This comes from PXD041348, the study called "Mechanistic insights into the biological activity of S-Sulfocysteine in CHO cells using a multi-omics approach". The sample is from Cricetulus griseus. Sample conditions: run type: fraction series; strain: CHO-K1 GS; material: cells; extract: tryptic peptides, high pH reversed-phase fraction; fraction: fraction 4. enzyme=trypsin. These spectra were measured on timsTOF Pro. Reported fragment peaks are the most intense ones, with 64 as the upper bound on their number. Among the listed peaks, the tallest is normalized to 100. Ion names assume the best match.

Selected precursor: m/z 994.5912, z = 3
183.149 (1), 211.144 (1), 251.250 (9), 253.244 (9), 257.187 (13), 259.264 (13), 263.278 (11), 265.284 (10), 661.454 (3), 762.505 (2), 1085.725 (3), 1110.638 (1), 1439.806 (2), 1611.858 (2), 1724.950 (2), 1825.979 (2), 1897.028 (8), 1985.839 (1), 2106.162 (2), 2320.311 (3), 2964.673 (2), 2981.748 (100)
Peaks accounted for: 661.454 = y3, 762.505 = y4, 1085.725 = y7, 1439.806 = b7, 1611.858 = b9, 1724.950 = b10, 1825.979 = b11, 1897.028 = b12, 1110.638 = b15 2+, 2981.748 = p
Assignment: [+304.2071]-NFTK[+304.2071]PQDGDITAPLITPLK[+304.2071] [fairly confident, 90%]
Mods: a TMTpro tag on the N-terminus, a TMTpro tag on K4 and a TMTpro tag on K19
Molecular formula: C118[13C]21H228N26[15N]6O38
Monoisotopic mass: 2980.7419 Da
Explained intensity: 62%
Cleavages seen: 7 of 18
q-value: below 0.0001
Neutral mass: 2980.752 Da